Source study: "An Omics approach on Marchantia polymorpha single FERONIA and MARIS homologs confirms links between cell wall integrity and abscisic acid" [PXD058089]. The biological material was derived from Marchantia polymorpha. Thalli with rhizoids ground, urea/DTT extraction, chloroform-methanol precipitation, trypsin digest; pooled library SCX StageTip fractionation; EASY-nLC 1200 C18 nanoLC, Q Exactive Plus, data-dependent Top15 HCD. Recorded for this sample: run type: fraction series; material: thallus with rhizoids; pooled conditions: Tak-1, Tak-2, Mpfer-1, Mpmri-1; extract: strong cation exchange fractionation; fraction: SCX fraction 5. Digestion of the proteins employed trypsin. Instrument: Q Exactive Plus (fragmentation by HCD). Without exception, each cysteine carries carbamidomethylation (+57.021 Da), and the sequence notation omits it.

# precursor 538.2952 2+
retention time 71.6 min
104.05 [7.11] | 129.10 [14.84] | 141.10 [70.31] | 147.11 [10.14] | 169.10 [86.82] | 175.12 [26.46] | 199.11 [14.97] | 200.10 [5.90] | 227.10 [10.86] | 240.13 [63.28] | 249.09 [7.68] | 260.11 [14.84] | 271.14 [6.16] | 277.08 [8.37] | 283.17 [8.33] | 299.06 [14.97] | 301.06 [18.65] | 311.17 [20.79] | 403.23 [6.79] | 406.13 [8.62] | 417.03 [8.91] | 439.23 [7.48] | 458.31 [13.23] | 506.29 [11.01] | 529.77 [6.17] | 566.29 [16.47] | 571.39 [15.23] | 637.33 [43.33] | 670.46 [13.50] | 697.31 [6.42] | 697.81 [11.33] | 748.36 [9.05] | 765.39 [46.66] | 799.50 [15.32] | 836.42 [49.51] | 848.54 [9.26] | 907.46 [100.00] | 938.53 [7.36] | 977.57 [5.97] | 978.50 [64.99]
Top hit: M[Oxidation]EEVLAVLR
Certainty: 90%
Also possible: none
PTMs: oxidation on M1
Theoretical neutral mass: 1074.5743 Da
Precursor error: +1.4 ppm
Matched intensity: 14%
Protein: Phosphoribosyl-AMP cyclohydrolase domain-containing protein (AXG93_2912s1360, A0A176WIX5)
Taxon: Marchantia polymorpha
Observed mass: 1074.576 Da
Order taken from the database: M1-E2, A6-L8
Assigned peaks: y1 (175.12), y4 (458.31), y5 (571.39), y6 (670.46), y7 (799.50), b2 (277.08), b3 (406.13), a2 (249.09), precursor-CH4SO++ (506.29), immonium M (104.05)